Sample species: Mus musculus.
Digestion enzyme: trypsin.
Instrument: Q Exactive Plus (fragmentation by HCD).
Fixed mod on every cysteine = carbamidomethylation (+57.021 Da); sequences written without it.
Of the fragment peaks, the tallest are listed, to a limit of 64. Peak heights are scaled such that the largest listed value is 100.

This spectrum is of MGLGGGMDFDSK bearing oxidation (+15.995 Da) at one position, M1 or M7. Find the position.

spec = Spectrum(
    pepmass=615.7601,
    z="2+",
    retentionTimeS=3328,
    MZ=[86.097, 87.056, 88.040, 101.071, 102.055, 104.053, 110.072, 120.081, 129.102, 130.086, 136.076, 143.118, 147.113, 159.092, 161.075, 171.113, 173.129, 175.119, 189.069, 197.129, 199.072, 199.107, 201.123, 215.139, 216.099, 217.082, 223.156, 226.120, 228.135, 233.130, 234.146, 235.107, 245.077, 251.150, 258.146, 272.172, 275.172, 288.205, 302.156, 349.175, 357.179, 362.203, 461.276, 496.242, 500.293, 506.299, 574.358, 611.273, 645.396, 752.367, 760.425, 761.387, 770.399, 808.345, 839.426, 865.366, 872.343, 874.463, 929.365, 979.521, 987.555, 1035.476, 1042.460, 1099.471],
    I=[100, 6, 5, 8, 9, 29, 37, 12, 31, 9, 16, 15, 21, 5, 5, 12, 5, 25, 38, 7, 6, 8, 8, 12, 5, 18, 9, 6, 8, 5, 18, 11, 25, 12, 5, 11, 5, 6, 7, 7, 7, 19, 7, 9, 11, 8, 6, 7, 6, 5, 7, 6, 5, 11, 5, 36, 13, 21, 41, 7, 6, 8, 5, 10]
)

When tested against b(2) at 189.069, y(8) at 872.343 and y(9) at 929.365, the placement at M7 holds and the placement at M1 does not. The modified residue is M7: MGLGGGM[Oxidation]DFDSK.

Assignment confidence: 0.99
Peak identities:
imm. L/I	86.097
imm. D	88.040
imm. M	104.053
imm. F	120.081
y(1)-H2O	129.102
y(1)-NH3	130.086
y(1)	147.113
a(2)	161.075
b(2)	189.069
int. GLG	228.135
y(2)	234.146
b(3)	302.156
y(3)	349.175
y(4)	496.242
y(5)	611.273
y(8)-CH4SO	808.345
y(8)	872.343
y(9)	929.365
y(11)-CH4SO	1035.476
y(10)	1042.460
y(11)	1099.471